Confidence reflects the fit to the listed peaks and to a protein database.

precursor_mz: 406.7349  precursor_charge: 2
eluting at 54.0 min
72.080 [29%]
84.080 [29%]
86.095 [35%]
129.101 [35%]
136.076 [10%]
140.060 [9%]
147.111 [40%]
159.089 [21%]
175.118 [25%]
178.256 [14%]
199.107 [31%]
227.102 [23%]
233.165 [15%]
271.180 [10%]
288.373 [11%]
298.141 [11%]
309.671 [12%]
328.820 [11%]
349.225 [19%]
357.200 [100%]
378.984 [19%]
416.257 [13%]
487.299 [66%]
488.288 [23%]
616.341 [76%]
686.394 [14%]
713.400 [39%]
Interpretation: VPEALQR
Certainty: 95%
Lower-ranked matches: none in contention
PTMs: none; Monoisotopic mass: 811.4552 Da; Mass error: +0.1 ppm; Share of listed intensity explained: 60%; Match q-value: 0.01; Neutral mass: 811.455 Da
What each peak is: 72.080 -> immonium V; 86.095 -> immonium L/I; 175.118 -> y(1); 199.107 -> internal-PE-CO; 227.102 -> internal-PE; 298.141 -> internal-PEA; 357.200 -> y(6)++; 416.257 -> y(3); 487.299 -> y(4); 616.341 -> y(5); 713.400 -> y(6)

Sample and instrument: Sample details: organism: Saccharomyces cerevisiae. Proteins were subjected to digestion with trypsin. The experiment used HCD for fragmentation.